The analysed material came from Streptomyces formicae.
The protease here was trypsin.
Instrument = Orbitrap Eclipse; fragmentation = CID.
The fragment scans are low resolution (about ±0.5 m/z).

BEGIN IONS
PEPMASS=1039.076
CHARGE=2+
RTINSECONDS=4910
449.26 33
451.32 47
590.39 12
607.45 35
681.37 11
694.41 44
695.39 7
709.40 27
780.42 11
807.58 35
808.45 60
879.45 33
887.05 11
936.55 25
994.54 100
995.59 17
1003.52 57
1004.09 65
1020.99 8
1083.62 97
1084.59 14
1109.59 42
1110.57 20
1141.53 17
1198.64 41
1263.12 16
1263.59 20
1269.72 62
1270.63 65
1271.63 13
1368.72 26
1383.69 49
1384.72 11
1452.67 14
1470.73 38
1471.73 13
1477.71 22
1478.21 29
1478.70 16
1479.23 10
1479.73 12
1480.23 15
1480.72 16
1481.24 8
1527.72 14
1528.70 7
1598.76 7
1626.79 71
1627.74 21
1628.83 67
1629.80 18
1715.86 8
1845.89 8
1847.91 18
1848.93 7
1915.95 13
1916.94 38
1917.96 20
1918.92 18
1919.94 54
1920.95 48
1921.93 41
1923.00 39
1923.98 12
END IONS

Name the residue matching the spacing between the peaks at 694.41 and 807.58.
The residue mass of leucine or isoleucine (L/I) is 113.08, which matches the gap of 113.17.

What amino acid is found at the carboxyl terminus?
That is lysine (K).

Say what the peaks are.
451.32	y1+
607.45	y3+
694.41	y4+
807.58	y5+
936.55	y6+
1083.62	y7+
1198.64	y8+
1269.72	y9+
1368.72	y10+
1628.83	y12+
1715.86	y13+
449.26	b2+
709.40	b4+
808.45	b5+
879.45	b6+
994.54	b7+
1141.53	b8+
1270.63	b9+
1383.69	b10+
1470.73	b11+
1527.72	b12+
1626.79	b13+
590.39	y3-NH3+
1452.67	b11-H2O+
681.37	a4+
780.42	a5+
1598.76	a13+
695.39	y4+ isotope
995.59	b7+ isotope
1084.59	y7+ isotope
1271.63	b9+ isotope
1384.72	b10+ isotope
1471.73	b11+ isotope
1528.70	b12+ isotope
1627.74	b13+ isotope
1629.80	y12+ isotope

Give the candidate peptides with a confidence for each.
[TMTpro]-GSPYVADFELSGVK[TMTpro] (high)

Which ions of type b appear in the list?
b2, b4, b5, b6, b7, b8, b9, b10, b11, b12 and b13.

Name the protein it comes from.
5-carboxymethyl-2-hydroxymuconate delta-isomerase (KY5_5724, A0A291QGK8), residues 32 to 45.

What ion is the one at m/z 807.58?
The peak at m/z 807.58 is y5+: the last 5 residues (LSGVK), charge 1+.